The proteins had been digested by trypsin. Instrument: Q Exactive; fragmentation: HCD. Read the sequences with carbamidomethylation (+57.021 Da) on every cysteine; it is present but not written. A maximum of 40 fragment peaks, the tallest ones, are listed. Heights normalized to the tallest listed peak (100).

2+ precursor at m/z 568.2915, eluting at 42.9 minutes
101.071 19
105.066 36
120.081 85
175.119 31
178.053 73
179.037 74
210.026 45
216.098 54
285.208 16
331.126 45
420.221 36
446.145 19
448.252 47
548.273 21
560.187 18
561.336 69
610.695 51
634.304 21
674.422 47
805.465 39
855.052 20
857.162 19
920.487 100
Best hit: SQDMLLSSVR [near certain]
Formula: C46H82N14O17S; Error: -1.6 ppm; Matched intensity: 46%; Order taken from the database: S1-Q2, S7-V9
Matched peaks: [(101.071, "immonium Q"), (175.119, "y1"), (216.098, "b2"), (331.126, "b3"), (448.252, "y4"), (561.336, "y5"), (674.422, "y6"), (805.465, "y7"), (920.487, "y8")]